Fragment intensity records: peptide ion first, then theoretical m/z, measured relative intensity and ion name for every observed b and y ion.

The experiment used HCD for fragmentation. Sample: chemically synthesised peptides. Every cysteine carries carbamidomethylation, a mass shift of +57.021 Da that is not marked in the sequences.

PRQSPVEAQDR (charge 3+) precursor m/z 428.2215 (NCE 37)
175.1190, 49 [y1]
191.6135, 5 [b3²⁺]
235.1295, 27 [b4²⁺]
254.1611, 18 [b2]
283.6559, 45 [b5²⁺]
290.1459, 14 [y2]
382.2197, 12 [b3]
418.2045, 14 [y3]
469.2518, 100 [b4]
489.2416, 55 [y4]
618.2842, 78 [y5]
665.3729, 11 [b6]
717.3526, 11 [y6]

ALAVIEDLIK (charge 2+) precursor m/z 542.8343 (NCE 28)
147.1128, 7 [y1]
185.1284, 64 [b2]
256.1656, 45 [b3]
260.1969, 6 [y2]
355.2340, 13 [b4]
365.7209, 3 [y6²⁺]
488.3079, 6 [y4]
617.3505, 20 [y5]
730.4345, 65 [y6]
829.5029, 41 [y7]
900.5400, 100 [y8]

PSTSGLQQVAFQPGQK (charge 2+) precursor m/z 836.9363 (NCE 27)
147.1128, 4 [y1]
185.0921, 6 [b2]
275.1714, 3 [y2]
286.1397, 6 [b3]
332.1928, 5 [y3]
373.1718, 5 [b4]
429.2456, 100 [y4]
430.1932, 3 [b5]
543.2773, 10 [b6]
557.3042, 11 [y5]
565.8013, 1 [y10²⁺]
671.3359, 10 [b7]
704.3726, 13 [y6]
744.8939, 3 [y14²⁺]
775.4097, 30 [y7]
788.4099, 1 [y15²⁺]
799.3945, 9 [b8]
874.4781, 14 [y8]
898.4629, 12 [b9]
969.5000, 6 [b10]
1002.5367, 12 [y9]
1116.5684, 4 [b11]
1130.5953, 11 [y10]
1243.6793, 3 [y11]
1244.6270, 11 [b12]
1300.7008, 6 [y12]
1387.7328, 4 [y13]
1398.7012, 1 [b14]
1488.7805, 1 [y14]
1526.7598, 1 [b15]
1575.8125, 1 [y15]

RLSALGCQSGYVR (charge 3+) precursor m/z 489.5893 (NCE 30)
175.1190, 30 [y1]
271.1765, 4 [b5²⁺]
274.1874, 23 [y2]
299.6872, 14 [b6²⁺]
357.2245, 3 [b3]
428.2616, 61 [b4]
437.2507, 12 [y3]
487.2478, 4 [b9²⁺]
494.2722, 61 [y4]
541.3456, 77 [b5]
581.3042, 100 [y5]
598.3671, 96 [b6]
709.3628, 54 [y6]
758.3978, 25 [b7]
869.3934, 3 [y7]
886.4564, 4 [b8]
926.4149, 10 [y8]

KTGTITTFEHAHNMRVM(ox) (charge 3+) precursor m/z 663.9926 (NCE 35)
166.0532, 100 [y1]
230.1499, 21 [b2]
265.1216, 8 [y2]
287.1714, 4 [b3]
402.1862, 20 [y6²⁺]
421.2228, 7 [y3]
437.7047, 8 [y7²⁺]
501.3031, 6 [b5]
506.2342, 19 [y8²⁺]
552.2632, 13 [y4]
558.7878, 10 [b10²⁺]
570.7555, 4 [y9²⁺]
594.3064, 8 [b11²⁺]
644.2897, 6 [y10²⁺]
666.3062, 39 [y5]
694.8135, 7 [y11²⁺]
745.3374, 18 [y12²⁺]
803.3651, 49 [y6]
852.4033, 8 [y14²⁺]
874.4022, 26 [y7]
880.9140, 12 [y15²⁺]
931.4378, 11 [y16²⁺]
979.5095, 8 [b9]
1011.4611, 13 [y8]

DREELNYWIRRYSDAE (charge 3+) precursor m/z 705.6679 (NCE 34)
148.0604, 100 [y1]
219.0975, 7 [y2]
530.2205, 9 [b4]
643.3046, 10 [b5]
688.3413, 10 [b10²⁺]
757.3475, 18 [b6]
793.3915, 20 [y12²⁺]
857.9128, 13 [y13²⁺]
920.4108, 12 [b7]
922.4341, 15 [y14²⁺]

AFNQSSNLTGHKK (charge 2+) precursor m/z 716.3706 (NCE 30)
147.1128, 15 [y1]
219.1128, 46 [b2]
275.2078, 19 [y2]
333.1557, 27 [b3]
412.2667, 12 [y3]
461.2143, 12 [b4]
469.2881, 26 [y4]
548.2463, 9 [b5]
550.2964, 7 [y10²⁺]
570.3358, 36 [y5]
607.3178, 92 [y11²⁺]
680.8521, 34 [y12²⁺]
683.4199, 8 [y6]
797.4628, 19 [y7]
884.4948, 61 [y8]
971.5269, 100 [y9]
1099.5854, 24 [y10]
1157.5334, 9 [b11]
1213.6284, 35 [y11]
1285.6284, 7 [b12]